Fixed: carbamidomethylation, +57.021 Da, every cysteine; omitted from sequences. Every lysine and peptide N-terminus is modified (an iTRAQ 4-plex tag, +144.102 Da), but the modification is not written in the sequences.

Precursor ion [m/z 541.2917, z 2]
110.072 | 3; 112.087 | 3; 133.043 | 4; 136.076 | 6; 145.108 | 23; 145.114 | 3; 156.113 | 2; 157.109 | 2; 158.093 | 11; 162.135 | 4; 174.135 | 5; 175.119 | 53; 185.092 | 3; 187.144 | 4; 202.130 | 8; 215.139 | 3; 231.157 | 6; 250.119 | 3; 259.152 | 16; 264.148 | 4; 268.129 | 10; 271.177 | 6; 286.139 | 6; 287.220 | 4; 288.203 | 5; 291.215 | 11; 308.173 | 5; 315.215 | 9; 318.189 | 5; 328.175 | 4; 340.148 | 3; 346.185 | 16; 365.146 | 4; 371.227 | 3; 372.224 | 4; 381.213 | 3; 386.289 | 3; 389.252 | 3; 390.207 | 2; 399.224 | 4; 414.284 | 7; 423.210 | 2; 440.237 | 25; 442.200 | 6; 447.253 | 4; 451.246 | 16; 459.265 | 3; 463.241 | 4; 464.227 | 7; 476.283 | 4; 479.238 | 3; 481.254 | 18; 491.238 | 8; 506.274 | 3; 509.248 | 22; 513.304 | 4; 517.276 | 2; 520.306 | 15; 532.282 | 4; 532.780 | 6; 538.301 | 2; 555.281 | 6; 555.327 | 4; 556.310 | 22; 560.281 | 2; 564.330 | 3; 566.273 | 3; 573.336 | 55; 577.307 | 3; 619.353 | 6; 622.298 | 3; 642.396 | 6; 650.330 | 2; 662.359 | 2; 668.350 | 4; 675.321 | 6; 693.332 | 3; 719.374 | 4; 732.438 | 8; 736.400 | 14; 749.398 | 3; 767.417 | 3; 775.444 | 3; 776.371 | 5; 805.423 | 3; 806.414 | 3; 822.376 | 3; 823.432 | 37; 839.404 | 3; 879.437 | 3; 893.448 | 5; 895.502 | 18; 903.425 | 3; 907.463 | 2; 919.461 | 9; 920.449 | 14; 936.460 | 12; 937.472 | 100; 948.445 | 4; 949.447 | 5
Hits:
* NSYPSTLR (99%)
PTMs: only the fixed ones
Formula: C44[13C]3H76N13[15N]O15
Error: +0.3 ppm
Intensity explained: 49%
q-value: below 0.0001
Protein match: Tektin-3 (Tekt3, Q6X6Z7)
Protein positions: 478-485
Measured neutral mass: 1080.569 Da
Order not fixed by the main ion series: none
Matched peaks: 573.34: y5 | 175.12: y1 | 823.43: y7 | 145.11: whole tag | 509.25: b3 | 556.31: y5-NH3 | 481.25: a3 | 346.19: b2 | 259.15: b1 | 736.40: y6 | 158.09: y1-NH3 | 268.13: int(PST-H2O) | 491.24: b3-H2O | 675.32: b5-H2O | 136.08: imm Y | 286.14: int(PST) | 271.18: y2-NH3 | 231.16: a1 | 532.78: precursor-NH3²⁺ | 776.37: b6-H2O | 318.19: a2 | 288.20: y2 | 476.28: y4 | 532.28: precursor-H2O²⁺ | 399.22: int(PSTL) | 187.14: int(TL-CO) | 328.18: b2-H2O | 719.37: y6-NH3 | 372.22: y3-NH3 | 555.33: y5-H2O | 215.14: int(TL) | 805.42: y7-H2O | 693.33: b5 | 112.09: imm R-NH3 | 185.09: int(PS) | 389.25: y3 | 157.11: y1-H2O | 907.46: b7

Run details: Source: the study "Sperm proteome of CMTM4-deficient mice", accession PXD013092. The sample comes from Mus musculus. Conditions of this sample: material: sperm; itraq mix: Cmtm4 knockout and wild type. Digestion enzyme: trypsin. Spectrometer: Q Exactive.